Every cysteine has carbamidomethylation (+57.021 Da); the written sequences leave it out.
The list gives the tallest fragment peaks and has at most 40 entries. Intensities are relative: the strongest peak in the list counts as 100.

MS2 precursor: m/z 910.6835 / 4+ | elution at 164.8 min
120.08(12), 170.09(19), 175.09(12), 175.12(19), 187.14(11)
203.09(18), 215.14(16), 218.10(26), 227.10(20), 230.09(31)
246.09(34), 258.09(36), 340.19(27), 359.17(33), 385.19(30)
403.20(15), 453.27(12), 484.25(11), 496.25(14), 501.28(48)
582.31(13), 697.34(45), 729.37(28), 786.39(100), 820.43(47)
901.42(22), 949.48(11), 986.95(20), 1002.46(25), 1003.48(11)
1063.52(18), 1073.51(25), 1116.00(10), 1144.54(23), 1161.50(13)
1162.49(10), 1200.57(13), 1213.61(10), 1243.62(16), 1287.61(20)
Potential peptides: {"MALSLPELLEDVVPCPNSNCISHNEPVQSSFR": 0.90}
Modified residues: only the fixed ones; Formula: C155H247N43O52S3; Calculated monoisotopic mass: 3638.7167 Da; Mass error: -3.3 ppm; Share of listed intensity explained: 37%; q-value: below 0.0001; From protein: Aspartate carbamoyltransferase regulatory chain (pyrI, B4F2M1); Protein's organism: Proteus mirabilis; Neutral mass: 3638.705 Da
Annotation: y1 +R at 175.12, y4 +SSF at 496.25, y7 +PVQ at 820.43, y8 +E at 949.48, y9 +N at 1063.52, y10 +H at 1200.57, y11 +S at 1287.61, y17^2+ at 986.95, b2 +MA at 203.09, b4 +LS at 403.20, b4-18 at 385.19, a2 at 175.09, LPE internal at 340.19, LPEL internal at 453.27, PELLE internal at 582.31, PELLED internal at 697.34, imm F at 120.08
Another precursor seems to contribute: NMITGAAQMDGAILVVAATDGPMPQTR (3+, m/z 910.45): b2 at 246.09, b3 at 359.17, y4 at 501.28, y6 at 729.37, y7 at 786.39, y8 at 901.42, y9 at 1002.46, y10 at 1073.51, y11 at 1144.54, b12 at 1161.50, y12 at 1243.62

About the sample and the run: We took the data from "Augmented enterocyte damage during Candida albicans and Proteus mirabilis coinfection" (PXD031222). Species listed for the study: Candida albicans and Proteus mirabilis HI4320. Sample details: strain: HI4320; medium: KBM cell culture medium; treatment: none (unconditioned medium); time: 5 h. Digested with trypsin. Acquired on Q Exactive HF.